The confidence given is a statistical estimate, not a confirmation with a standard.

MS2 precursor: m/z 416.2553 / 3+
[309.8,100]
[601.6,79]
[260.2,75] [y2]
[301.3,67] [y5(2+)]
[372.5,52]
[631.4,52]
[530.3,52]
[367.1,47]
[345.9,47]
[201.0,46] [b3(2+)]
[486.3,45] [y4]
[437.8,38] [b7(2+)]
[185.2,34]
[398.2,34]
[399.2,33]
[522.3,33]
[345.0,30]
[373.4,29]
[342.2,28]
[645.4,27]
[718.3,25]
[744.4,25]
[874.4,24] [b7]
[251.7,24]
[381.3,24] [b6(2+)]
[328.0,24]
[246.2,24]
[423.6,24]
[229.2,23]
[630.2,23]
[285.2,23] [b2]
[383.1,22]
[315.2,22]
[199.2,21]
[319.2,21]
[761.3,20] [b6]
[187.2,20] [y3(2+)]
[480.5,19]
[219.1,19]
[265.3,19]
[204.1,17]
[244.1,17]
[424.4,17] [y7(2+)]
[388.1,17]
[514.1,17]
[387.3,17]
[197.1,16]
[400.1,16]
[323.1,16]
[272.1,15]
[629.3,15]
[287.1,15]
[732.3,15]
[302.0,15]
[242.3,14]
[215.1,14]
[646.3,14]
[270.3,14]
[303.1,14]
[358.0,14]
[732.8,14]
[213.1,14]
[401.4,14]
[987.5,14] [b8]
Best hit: KRDFVDLIIK (99%)
Monoisotopic mass: 1245.7445 Da; Cleavages seen: 6 of 9; From protein: Serine/threonine-protein phosphatase 6 regulatory subunit 3 (Ppp6r3, Q922D4); Protein positions: 146-155; Taxon: Mus musculus; Order not shown by the fragments: K1-R2, F4-V5, I9-K10

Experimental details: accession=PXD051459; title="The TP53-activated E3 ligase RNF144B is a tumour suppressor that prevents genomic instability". Species sampled: Mus musculus. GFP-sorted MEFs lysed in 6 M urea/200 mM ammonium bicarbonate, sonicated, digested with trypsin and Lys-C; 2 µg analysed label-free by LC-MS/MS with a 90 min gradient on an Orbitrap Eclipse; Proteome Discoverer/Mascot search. Sample details: material: oncogene-expressing (E1A, HRas G12V) mouse embryonic fibroblasts; genotype: control shRNA (Renilla); medium: DMEM with 10% FBS. Protease used: trypsin. Spectra were recorded on Orbitrap Eclipse using HCD fragmentation. Expect fragment mass errors of up to 0.5 m/z.